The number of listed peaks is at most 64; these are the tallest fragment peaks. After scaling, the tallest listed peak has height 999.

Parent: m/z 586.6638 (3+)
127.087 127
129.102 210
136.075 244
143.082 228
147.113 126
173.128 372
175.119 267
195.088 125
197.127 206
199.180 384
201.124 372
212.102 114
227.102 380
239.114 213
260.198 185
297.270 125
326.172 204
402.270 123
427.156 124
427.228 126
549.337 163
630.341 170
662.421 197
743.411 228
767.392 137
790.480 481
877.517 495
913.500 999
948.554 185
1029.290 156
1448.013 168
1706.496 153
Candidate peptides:
#1 AALPEVTQASGALFAALK	99%
Elemental formula: C80H132N20O24
Theoretical neutral mass: 1756.9723 Da
Precursor mass error: -1.6 ppm
Intensity explained: 36%
Backbone bonds with an ion: 9 of 17
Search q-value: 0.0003
From protein: Arginine biosynthesis bifunctional protein ArgJ (argJ, Q9HW04)
Residues: 240-257
Species: Pseudomonas aeruginosa
Observed mass: 1756.970 Da
Stretches of unproven order: L3-Q8, G11-A12
Fragment assignments: y1-H2O (129.102), b2 (143.082), y1 (147.113), y2 (260.198), internal-PEV (326.172), y4 (402.270), y5 (549.337), y6 (662.421), y15-NH3++ (743.411), y8 (790.480), y9 (877.517), y10 (948.554)

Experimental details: Sample species: Pseudomonas aeruginosa BWHPSA046. Sample conditions: strain: PAO1; material: total cell lysate; extract: streptavidin enrichment of desthiobiotin-clicked proteins. The proteins underwent trypsin digestion. The mass spectrometer was Q Exactive Plus. Charge deconvolution was applied to those fragments whose charge was readable.